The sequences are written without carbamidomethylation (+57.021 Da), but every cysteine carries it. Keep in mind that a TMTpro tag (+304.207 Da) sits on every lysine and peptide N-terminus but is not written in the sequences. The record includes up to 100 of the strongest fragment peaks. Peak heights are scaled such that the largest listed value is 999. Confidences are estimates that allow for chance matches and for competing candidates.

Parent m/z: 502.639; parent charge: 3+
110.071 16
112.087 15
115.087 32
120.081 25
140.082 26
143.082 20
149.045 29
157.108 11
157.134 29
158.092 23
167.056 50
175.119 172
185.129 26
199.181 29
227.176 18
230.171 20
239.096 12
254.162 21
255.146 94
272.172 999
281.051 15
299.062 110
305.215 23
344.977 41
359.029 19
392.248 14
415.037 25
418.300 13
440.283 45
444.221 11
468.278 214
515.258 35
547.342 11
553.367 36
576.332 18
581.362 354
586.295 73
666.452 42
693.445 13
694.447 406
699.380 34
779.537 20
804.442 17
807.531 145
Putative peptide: YLLLLAAGDPR
Probability correct: 0.99
Elemental formula: C64[13C]7H117N15[15N]2O18
Share of listed intensity explained: 86%
Bond coverage: 9 of 10
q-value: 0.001
Protein match: Proteasome adapter and scaffold protein ECM29 (ECPAS, Q5VYK3)
Position in protein: 517-527
Taxon: Homo sapiens
Observed mass: 1504.895 Da
Marked peaks: 112.09 is Imm-R-NH3 | 115.09 is internal AA-CO | 143.08 is internal AA | 157.11 is y1-H2O | 157.13 is internal LA-CO | 158.09 is y1-NH3 | 175.12 is y1 | 185.13 is internal LA | 199.18 is internal LL-CO | 227.18 is internal LL | 254.16 is y2-H2O | 255.15 is y2-NH3 | 272.17 is y2 | 305.22 is cleaved tag | 440.28 is a1 | 444.22 is y4 | 468.28 is b1 | 515.26 is y5 | 553.37 is a2 | 581.36 is b2 | 586.30 is y6 | 666.45 is a3 | 694.45 is b3 | 699.38 is y7 | 779.54 is a4 | 807.53 is b4

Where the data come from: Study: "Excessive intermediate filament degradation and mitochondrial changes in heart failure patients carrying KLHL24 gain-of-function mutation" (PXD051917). This sample is of Homo sapiens origin. Digestion was done with trypsin. Note that the data were acquired on Orbitrap Exploris 480 with HCD fragmentation.